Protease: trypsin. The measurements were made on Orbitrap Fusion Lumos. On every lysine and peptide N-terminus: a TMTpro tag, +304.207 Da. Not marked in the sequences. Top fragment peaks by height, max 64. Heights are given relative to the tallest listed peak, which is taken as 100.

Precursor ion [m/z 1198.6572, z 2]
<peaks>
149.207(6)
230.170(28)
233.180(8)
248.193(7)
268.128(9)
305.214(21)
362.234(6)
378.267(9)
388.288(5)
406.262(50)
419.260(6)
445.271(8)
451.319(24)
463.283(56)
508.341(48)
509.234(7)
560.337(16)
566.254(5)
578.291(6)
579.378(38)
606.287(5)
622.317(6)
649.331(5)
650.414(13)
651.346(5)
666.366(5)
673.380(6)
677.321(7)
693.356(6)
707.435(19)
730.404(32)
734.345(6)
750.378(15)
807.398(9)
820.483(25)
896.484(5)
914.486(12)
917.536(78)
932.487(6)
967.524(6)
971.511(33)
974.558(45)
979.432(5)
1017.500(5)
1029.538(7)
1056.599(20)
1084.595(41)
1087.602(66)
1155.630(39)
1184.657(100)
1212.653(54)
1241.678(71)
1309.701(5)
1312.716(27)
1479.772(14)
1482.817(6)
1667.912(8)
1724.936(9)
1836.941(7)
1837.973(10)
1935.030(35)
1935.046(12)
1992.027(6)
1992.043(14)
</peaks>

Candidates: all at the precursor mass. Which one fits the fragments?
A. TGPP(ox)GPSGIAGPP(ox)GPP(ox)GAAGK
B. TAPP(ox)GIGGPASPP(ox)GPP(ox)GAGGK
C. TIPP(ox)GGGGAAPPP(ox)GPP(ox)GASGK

A. Ion types: b and y; matched: 26 for A, 3 for B and 3 for C.

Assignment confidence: strong, 90%
Labelled peaks:
mz,ion
1184.66,y10
917.54,y7
1241.68,y11
1087.60,y9
463.28,b2
1212.65,b11
406.26,b1
508.34,y2
974.56,y8
1084.60,b9
1155.63,b10
579.38,y3
971.51,b8
730.40,b5
1312.72,y12
820.48,y6
451.32,y1
305.21,intact tag
1056.60,a9
707.44,y5
560.34,b3
1479.77,b14
650.41,y4
914.49,b7
378.27,a1
268.13,internal GPP(ox)
445.27,b2-H2O
509.23,internal PP(ox)GPSG
1482.82,y14
967.52,y19++
673.38,b4
1309.70,b12
896.48,b7-H2O